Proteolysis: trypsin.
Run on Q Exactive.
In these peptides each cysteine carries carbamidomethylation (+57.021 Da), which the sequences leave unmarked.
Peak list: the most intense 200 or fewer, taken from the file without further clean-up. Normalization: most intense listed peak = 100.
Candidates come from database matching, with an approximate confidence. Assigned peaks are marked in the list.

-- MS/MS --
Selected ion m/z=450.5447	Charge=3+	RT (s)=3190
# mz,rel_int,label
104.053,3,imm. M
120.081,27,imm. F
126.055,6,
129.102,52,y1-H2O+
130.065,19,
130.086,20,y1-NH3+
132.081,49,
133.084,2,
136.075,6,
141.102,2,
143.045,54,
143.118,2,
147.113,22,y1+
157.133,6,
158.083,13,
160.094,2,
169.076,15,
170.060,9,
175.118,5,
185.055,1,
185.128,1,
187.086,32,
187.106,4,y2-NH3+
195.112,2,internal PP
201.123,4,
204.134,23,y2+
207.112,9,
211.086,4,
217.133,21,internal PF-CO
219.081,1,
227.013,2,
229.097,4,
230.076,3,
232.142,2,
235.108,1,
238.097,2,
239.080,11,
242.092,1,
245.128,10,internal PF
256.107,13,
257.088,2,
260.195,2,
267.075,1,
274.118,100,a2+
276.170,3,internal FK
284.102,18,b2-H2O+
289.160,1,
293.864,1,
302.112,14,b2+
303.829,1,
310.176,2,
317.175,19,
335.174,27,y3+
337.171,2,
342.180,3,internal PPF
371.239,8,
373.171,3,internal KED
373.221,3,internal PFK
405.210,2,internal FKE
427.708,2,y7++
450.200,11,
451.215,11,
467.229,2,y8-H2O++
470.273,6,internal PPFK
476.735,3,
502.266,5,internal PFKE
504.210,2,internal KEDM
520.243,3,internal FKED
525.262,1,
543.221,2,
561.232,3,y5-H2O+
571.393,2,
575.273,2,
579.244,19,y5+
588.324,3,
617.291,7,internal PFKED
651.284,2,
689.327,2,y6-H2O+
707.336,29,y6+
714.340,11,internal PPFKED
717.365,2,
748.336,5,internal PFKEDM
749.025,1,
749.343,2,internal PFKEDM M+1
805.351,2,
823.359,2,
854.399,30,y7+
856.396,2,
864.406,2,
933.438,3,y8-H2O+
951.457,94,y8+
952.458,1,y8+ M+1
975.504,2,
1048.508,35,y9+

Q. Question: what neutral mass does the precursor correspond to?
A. Using (m/z − 1.00728) × 3, the mass is 1348.612 Da.

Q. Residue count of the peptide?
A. Length: 11 residues.

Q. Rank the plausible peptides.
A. DWPPFKEDMGK
Match probability: 0.98

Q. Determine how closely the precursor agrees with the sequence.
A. Compared with the calculated m/z (450.5447), the error amounts to +0.1 ppm.

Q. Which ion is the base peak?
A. mz=274.118; ion=a2+; description=the first 2 residues (DW), charge 1+, minus CO